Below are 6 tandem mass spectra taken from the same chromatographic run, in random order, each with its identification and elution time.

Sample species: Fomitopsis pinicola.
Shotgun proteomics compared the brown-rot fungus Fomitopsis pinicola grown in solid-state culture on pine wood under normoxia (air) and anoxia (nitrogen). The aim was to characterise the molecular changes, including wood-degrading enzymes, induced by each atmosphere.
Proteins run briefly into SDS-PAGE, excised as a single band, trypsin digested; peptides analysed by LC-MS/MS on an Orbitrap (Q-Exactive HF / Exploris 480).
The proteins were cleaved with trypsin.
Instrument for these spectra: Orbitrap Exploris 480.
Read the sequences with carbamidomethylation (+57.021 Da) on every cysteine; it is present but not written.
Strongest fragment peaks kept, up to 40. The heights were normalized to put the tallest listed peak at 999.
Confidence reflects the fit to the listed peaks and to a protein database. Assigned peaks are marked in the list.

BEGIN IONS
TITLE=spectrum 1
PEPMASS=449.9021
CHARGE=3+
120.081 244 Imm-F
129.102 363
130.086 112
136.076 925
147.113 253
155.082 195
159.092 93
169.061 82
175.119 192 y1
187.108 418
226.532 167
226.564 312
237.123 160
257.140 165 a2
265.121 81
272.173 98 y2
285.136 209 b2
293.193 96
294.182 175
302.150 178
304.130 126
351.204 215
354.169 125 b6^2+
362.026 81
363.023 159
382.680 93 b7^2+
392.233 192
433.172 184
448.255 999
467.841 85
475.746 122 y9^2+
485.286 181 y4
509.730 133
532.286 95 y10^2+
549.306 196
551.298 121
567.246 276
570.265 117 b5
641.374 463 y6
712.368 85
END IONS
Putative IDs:
1. HFLN(+0.98)GHGVNVPR [95%]
RT (min): 28.5

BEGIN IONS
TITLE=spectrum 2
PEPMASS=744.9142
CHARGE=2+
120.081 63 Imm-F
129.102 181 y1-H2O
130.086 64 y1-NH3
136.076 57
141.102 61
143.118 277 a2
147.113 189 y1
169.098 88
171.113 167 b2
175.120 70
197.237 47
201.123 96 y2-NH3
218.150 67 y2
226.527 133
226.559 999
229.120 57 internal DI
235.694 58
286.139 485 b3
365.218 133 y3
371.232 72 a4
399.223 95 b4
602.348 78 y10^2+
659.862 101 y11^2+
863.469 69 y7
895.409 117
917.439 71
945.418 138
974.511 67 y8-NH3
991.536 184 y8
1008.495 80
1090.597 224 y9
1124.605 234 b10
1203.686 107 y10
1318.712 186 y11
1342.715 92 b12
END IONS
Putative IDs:
1. AVDIVQNRLDFAK [99%]
RT (min): 69.6

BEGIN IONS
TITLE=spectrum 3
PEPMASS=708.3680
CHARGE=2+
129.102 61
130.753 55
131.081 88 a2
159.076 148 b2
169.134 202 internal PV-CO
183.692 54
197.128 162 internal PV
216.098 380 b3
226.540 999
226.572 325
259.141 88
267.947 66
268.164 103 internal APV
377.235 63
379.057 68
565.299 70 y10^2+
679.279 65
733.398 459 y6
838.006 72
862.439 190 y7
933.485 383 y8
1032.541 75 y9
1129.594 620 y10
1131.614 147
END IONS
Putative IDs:
1. SAGAPVAEPYAVQR [99%]
RT (min): 34.7

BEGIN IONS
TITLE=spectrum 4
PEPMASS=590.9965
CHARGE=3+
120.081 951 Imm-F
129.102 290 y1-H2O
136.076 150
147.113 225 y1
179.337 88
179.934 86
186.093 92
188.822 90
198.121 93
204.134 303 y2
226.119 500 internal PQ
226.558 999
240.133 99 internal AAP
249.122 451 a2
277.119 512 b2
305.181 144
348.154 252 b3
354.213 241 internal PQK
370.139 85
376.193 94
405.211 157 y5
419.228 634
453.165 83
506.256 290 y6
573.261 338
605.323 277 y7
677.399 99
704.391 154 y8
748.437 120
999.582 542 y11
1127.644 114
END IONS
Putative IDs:
1. FEAAPQKPVVVVTGGSGK [99%]
RT (min): 34.9

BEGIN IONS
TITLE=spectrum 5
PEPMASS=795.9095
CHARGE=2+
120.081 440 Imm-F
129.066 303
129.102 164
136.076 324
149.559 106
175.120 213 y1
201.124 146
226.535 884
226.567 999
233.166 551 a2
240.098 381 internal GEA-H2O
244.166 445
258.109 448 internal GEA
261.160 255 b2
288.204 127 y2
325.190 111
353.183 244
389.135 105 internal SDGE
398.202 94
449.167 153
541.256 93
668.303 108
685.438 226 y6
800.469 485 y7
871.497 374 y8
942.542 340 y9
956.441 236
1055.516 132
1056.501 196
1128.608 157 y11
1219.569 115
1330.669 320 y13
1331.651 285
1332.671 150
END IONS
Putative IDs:
1. FISDGEAAN(+0.98)GNILLR [98%]
RT (min): 68.8

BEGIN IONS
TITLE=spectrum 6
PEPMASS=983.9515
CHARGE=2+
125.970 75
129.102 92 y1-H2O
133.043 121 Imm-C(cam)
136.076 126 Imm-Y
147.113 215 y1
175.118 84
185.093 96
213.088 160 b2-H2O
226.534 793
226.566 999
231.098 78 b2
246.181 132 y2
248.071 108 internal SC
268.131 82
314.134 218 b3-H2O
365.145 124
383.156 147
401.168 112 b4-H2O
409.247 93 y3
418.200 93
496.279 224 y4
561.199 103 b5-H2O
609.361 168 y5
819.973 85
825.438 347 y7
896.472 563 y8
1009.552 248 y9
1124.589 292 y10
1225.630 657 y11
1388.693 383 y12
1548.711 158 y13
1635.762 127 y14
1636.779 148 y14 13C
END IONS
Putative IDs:
1. ETTSCYTDLASELSYVK [99%]
RT (min): 77.9